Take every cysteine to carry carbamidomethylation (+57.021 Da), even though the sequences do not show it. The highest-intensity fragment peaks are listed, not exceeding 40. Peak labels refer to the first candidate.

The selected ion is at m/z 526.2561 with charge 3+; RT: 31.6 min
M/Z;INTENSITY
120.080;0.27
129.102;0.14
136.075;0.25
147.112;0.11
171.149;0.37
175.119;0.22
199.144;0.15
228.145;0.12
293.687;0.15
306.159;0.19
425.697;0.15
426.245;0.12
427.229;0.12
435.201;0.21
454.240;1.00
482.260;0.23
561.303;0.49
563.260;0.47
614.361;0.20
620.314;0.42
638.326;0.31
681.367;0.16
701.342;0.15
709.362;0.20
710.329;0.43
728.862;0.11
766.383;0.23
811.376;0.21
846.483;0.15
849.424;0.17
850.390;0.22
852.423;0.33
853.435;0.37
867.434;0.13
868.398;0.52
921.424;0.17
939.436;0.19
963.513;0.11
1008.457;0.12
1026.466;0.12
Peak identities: y1 +R at 175.119 | y2 +M at 306.159 | y3 +E at 435.201 | y4 +Q at 563.260 | y5 +F at 710.329 | y6 +T at 811.376 | y7 +G at 868.398 | y8 +A at 939.436 | y9 +S at 1026.466 | b2 +RA at 228.145 | b4 +PE at 454.240 | b6 +PS at 638.326 | b7 +A at 709.362 | b8 +G at 766.383 | b9 +T at 867.434 | y7-H2O++ at 425.697 | y8-H2O at 921.424 | y9-H2O at 1008.457 | b6-H2O at 620.314 | b9-H2O at 849.424 | a4 at 426.245 | a7 at 681.367 | Imm-F at 120.080
Potential peptides:
1. RAPEPSAGTFQEMR (almost certain)
Mods: none | Matched intensity: 63% | Cleavages seen: 11 of 13 | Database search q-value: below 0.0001 | From protein: Rho guanine nucleotide exchange factor 40 (ARHGEF40, Q8TER5) | Taxon: Homo sapiens | Observed mass: 1575.746 Da | Order not shown by the fragments: R1-A2, P3-E4

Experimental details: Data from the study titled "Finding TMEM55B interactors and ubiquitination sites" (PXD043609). Organism of origin: Homo sapiens. The sample: strain: U2OS; material: cells; genotype: overexpression of TMEM55B-GFP; extract: GFP immunoprecipitation, gel bands. Protein digestion was performed with trypsin. Instrument and fragmentation method: Orbitrap Fusion Lumos, HCD.